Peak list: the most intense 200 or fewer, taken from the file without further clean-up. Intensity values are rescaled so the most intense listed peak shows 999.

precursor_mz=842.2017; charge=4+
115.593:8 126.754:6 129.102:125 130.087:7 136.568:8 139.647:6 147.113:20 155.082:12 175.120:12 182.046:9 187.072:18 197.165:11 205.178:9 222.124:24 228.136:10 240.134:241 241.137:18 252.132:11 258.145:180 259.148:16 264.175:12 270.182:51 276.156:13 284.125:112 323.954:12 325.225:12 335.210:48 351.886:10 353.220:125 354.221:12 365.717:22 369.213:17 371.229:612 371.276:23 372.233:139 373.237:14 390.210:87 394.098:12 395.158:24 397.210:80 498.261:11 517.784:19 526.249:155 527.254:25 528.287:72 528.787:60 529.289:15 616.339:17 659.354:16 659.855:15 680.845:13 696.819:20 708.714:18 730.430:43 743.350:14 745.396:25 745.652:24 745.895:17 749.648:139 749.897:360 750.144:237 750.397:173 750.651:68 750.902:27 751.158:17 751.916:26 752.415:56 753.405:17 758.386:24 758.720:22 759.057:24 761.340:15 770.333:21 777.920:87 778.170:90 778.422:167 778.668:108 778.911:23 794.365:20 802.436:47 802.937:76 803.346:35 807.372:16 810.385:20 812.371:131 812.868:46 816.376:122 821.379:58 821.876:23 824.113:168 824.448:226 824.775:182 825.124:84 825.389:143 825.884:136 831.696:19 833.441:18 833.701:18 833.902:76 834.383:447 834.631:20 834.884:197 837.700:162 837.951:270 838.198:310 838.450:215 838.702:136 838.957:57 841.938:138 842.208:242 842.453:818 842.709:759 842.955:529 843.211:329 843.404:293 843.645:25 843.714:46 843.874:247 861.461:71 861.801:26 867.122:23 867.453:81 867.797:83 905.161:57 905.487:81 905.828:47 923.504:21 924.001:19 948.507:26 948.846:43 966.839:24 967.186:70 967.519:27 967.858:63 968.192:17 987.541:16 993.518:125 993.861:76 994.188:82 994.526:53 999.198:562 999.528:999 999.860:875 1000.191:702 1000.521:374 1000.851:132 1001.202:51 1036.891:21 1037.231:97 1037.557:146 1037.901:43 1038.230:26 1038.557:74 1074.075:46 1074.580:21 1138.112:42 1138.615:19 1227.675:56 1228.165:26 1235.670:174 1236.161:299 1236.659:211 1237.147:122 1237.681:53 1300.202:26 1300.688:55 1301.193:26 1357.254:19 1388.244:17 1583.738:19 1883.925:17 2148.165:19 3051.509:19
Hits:
1. EKLPGELEPVQATQNKTGKYVPPSLRDGASR: 99%
Mods: none
Monoisotopic mass: 3364.7739 Da
Mass error: +1.1 ppm
Cleavages seen: 15 of 30
Protein match: Eukaryotic translation initiation factor 3 subunit G (EIF3G, O75821)
Position in protein: 194-224
Observed mass: 3364.778 Da
Residues whose order the peaks leave open: E1-K2, G5-L7, V10-T13, N15-K16, G18-K19, Y20-V21, S24-D27, G28-S30
Ions assigned: 999.528 [y28+++ isotope] | 999.860 [y28+++ 2nd isotope] | 842.453 [precursor++++ isotope] | 842.709 [precursor++++ 2nd isotope] | 1000.191 [y28+++ 3rd isotope] | 371.229 [b3+] | 999.198 [y28+++] | 842.955 [precursor++++ 3rd isotope] | 749.897 [y28++++ isotope] | 838.198 [precursor-NH3++++ isotope] | 1236.161 [y23++ isotope] | 837.951 [precursor-NH3++++] | 842.208 [precursor++++] | 240.134 [b2-H2O+] | 750.144 [y28++++ 2nd isotope] | 824.448 [y23+++ isotope] | 838.450 [precursor-NH3++++ 2nd isotope] | 1236.659 [y23++ 2nd isotope] | 824.775 [y23+++ 2nd isotope] | 258.145 [b2+] | 1235.670 [y23++] | 750.397 [y28++++ 3rd isotope] | 824.113 [y23+++] | 778.422 [y29++++ 2nd isotope] | 837.700 [precursor-H2O++++] | 526.249 [int. PGELE] | 749.648 [y28++++] | 372.233 [b3+ isotope] | 838.702 [precursor-NH3++++ 3rd isotope] | 353.220 [b3-H2O+] | 993.518 [b9+] | 284.125 [int. PGE] | 778.668 [y29++++ 3rd isotope] | 778.170 [y29++++ isotope] | 390.210 [y4+] | 777.920 [y29++++] | 397.210 [int. LPGE] | 802.937 [y15++ isotope] | 528.287 [y10++] | 861.461 [y8+] | 528.787 [y10++ isotope] | 1300.688 [y12-NH3+] | 994.526 [b9+ isotope] | 802.436 [y15++] | 1300.202 [y24++] | 751.916 [y14++] | 527.254 [int. PGELE isotope] | 966.839 [y27+++] | 867.122 [y24+++] | 923.504 [y17++] | 1036.891 [y29+++] | 924.001 [y17++ isotope] | 241.137 [b2-H2O+ isotope] | 987.541 [y18++] | 659.354 [y12++] | 259.148 [b2+ isotope] | 529.289 [y10++ 2nd isotope] | 659.855 [y12++ isotope] | 373.237 [b3+ 2nd isotope] | 354.221 [b3-H2O+ isotope] | 175.120 [y1+]

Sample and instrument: Origin (species): Homo sapiens. The digesting enzyme was trypsin. The fragmentation method was HCD.